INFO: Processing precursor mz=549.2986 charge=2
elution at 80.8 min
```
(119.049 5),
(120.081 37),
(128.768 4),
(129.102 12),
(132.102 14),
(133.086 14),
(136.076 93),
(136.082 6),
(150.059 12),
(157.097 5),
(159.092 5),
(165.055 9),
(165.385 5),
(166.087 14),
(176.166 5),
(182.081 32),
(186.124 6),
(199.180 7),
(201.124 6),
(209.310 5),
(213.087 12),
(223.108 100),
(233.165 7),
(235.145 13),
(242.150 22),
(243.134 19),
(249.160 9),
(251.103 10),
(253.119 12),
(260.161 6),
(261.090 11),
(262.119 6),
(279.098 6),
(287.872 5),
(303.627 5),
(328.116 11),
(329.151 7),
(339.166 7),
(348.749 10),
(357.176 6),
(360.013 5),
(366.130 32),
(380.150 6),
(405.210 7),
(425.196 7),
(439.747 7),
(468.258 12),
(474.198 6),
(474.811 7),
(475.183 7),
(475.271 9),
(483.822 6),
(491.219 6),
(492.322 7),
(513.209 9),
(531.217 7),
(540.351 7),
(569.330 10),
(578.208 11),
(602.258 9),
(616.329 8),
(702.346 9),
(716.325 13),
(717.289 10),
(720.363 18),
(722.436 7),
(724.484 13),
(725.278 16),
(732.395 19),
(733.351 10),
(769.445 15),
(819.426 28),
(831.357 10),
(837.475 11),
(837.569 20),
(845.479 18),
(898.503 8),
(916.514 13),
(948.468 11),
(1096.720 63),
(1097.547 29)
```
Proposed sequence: KTPEIYLAY - 0.95
Mods: none; Chemical formula: C53H80N10O15; Theoretical neutral mass: 1096.5805 Da; Error: +2.0 ppm; Matched intensity: 18%; Bond coverage: 4 of 8; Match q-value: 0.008
Annotation:
| m/z | ion |
|---|---|
| 136.076 | immonium Y |
| 182.081 | y1 |
| 253.119 | y2 |
| 569.330 | b5 |
| 732.395 | b6 |
| 845.479 | b7 |
| 898.503 | b8-H2O |
| 916.514 | b8 |

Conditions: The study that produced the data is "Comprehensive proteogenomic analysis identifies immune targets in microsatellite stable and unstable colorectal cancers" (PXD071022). Sample source (organism): Homo sapiens. Sample conditions: material: primary tumor tissue (colon); clinical group: mucinous adenocarcinoma; extract: HLA class I peptides (W6/32 immunoprecipitation). Digestion enzyme: none used. Recorded on Orbitrap Ascend.